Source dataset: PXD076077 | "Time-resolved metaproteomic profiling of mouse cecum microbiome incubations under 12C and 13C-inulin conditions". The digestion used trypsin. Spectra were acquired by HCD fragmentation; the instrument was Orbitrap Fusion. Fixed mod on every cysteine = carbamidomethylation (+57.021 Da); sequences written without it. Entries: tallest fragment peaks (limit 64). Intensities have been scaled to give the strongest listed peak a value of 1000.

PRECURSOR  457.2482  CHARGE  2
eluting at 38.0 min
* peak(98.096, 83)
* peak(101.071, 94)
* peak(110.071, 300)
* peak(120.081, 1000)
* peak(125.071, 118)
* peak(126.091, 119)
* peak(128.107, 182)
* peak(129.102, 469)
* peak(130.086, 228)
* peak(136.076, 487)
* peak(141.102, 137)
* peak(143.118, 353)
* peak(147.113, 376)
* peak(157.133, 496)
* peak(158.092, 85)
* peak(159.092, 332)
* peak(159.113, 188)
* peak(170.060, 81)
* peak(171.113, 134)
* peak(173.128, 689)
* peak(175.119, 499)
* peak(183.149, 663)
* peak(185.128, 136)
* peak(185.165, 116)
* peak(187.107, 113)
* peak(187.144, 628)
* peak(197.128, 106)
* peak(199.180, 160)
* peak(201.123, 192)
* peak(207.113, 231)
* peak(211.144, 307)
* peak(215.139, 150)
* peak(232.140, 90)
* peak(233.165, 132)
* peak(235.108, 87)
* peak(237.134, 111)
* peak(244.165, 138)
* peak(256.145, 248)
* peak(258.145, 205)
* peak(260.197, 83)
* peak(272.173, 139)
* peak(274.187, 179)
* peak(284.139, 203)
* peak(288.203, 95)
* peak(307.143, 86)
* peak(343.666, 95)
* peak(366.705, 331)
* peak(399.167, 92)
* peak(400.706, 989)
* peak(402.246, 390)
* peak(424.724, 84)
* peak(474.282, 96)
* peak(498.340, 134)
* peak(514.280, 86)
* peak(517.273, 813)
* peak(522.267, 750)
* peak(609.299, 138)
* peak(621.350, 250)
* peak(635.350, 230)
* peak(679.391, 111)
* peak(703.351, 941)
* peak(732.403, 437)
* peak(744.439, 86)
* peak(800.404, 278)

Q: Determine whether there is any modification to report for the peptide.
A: No modification to report.

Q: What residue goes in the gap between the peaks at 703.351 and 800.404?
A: Delta = 97.053; match: proline (P) (residue mass 97.053).

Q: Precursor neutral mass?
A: Computed: 912.482 Da. Method: (m/z − 1.00728) × 2.

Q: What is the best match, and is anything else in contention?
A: LPWDAVGR
Probability: 99%

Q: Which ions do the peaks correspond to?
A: 175.119 y1 | 232.140 y2 | 402.246 y4 | 517.273 y5 | 703.351 y6 | 800.404 y7 | 400.706 y7++ | 211.144 b2 | 158.092 y1-NH3 | 343.666 y6-NH3++ | 183.149 a2 | 399.167 int(PWD) | 159.092 Imm-W

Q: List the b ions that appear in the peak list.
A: b2.

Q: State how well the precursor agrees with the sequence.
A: Computed m/z 457.2482, giving +0.1 ppm error.

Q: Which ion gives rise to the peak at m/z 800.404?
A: Peak at m/z 800.404, assigned y7: the last 7 residues (PWDAVGR), charge 1+.